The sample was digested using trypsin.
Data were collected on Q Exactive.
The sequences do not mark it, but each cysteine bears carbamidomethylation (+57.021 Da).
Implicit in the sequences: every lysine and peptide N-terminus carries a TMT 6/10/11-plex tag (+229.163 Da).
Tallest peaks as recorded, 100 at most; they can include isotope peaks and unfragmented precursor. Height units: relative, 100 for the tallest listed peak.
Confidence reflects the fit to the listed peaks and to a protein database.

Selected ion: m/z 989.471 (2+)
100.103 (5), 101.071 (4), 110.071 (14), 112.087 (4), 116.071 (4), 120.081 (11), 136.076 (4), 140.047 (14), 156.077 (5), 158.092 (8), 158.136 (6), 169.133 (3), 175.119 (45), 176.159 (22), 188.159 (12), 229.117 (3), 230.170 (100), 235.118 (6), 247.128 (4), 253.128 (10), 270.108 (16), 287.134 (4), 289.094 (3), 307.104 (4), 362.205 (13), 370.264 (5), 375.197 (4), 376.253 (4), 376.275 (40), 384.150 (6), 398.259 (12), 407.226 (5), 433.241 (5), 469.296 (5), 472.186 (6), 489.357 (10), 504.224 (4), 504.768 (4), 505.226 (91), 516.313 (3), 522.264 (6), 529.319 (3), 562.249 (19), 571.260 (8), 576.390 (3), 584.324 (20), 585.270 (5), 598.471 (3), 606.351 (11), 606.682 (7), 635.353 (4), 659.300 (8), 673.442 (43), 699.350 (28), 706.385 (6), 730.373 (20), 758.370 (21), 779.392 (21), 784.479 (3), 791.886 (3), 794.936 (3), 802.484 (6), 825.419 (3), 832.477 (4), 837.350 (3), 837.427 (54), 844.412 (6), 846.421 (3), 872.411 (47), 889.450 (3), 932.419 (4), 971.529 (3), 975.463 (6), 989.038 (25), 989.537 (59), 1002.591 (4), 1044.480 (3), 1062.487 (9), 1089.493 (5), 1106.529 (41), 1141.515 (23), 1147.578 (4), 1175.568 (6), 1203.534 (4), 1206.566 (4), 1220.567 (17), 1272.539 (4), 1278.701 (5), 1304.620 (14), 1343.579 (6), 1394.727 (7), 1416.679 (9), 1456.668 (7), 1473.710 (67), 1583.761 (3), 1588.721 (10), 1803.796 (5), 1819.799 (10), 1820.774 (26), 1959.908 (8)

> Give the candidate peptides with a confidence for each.
CN[Deamidated]GPVNPGDMALFAER (confidence 0.99)

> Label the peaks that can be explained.
230.170 tag ion, 505.226 b2, 1473.710 y14, 837.427 y7, 872.411 b6, 175.119 y1, 1106.529 y10, 1141.515 b9, 758.370 b5, 730.373 a5, 562.249 b3, 1220.567 y11, 270.108 N[Deamidated]GP internal, 362.205 a1, 120.081 imm. F, 1588.721 y15, 1416.679 y13, 158.092 y1-17, 659.300 b4, 1456.668 b12, 522.264 y4, 844.412 a6, 472.186 PGDMA internal, 1343.579 b11, 706.385 y6, 384.150 NPGD internal, 1803.796 b15, 1089.493 y10-17, 585.270 PGDMAL internal, 1272.539 b10, 635.353 y5, 375.197 y3, 287.134 y2-17, 112.087 imm. R-17, 1203.534 y11-17